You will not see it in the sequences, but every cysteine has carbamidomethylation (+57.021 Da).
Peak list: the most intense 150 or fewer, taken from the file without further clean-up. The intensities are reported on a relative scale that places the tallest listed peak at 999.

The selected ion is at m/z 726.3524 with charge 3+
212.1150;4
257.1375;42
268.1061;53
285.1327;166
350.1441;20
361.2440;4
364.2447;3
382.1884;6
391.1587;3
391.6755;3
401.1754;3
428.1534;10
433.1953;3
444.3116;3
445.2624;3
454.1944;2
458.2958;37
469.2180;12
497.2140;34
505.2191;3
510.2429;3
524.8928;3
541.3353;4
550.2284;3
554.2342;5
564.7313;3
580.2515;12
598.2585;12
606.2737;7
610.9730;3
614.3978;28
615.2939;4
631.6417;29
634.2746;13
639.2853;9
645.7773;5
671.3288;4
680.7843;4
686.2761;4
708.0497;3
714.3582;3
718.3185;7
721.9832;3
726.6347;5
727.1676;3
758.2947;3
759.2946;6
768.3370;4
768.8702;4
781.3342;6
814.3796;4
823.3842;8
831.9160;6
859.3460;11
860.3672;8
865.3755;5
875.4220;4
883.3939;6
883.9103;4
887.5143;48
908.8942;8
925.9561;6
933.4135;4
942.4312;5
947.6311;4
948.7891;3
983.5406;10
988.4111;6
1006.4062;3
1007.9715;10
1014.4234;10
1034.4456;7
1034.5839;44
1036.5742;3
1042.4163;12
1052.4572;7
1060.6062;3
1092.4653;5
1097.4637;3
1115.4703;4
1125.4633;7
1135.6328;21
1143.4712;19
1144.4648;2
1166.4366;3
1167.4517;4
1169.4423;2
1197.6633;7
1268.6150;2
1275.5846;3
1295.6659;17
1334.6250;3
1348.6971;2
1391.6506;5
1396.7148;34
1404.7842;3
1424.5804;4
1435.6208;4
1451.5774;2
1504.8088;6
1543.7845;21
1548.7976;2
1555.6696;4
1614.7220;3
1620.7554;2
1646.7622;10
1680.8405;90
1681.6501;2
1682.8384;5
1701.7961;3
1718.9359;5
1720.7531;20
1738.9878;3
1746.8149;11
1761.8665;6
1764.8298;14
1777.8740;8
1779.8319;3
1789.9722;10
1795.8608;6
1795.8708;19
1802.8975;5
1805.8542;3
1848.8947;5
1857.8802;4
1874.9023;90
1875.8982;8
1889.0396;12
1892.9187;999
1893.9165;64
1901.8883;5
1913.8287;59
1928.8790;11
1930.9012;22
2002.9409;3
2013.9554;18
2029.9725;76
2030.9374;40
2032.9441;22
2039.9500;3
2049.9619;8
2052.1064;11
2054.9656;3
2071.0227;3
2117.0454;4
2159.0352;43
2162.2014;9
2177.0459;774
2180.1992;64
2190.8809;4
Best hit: FHPDHFTCTFCLRPLTK (confidence 99%)
PTMs: only the fixed ones
Molecular formula: C99H145N27O25S2
Calculated mass: 2176.0346 Da
Backbone bonds with an ion: 15 of 16
Taxon: Homo sapiens
Residues whose order the peaks leave open: L15-T16
Interpreted peaks:
y15: 1892.9187
p: 2177.0459
b2: 285.1327
y15-H2O: 1874.9023
y13: 1680.8405
y16: 2029.9725
y15 iso1: 1893.9165
y7: 887.5143
y8: 1034.5839
a2: 257.1375
b16: 2030.9374
y4: 458.2958
b4: 497.2140
y11: 1396.7148
y15 3+: 631.6417
y5: 614.3978
y12: 1543.7845
y9: 1135.6328
internal HPD: 350.1441
y14: 1795.8708
b9: 1143.4712
y10: 1295.6659
b5: 634.2746
a4: 469.2180
b8: 1042.4163
a8: 1014.4234
y14-H2O: 1777.8740
b14 2+: 908.8942
b13 2+: 860.3672
y15-H2O iso1: 1875.8982
b9-H2O: 1125.4633
b3: 382.1884
y13-H2O 2+: 831.9160
b6: 781.3342
b10 2+: 645.7773
a9: 1115.4703
y3: 361.2440
y6 2+: 364.2447
internal PDHFTC: 758.2947
a16: 2002.9409
b9 iso1: 1144.4648

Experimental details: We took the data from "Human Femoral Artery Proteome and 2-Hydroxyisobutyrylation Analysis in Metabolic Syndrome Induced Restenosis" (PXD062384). The biological material was derived from Homo sapiens. Protease: trypsin. The mass spectrometer used for acquisition was timsTOF Pro. Where isotope peaks gave a fragment's charge, it was converted to its singly charged m/z.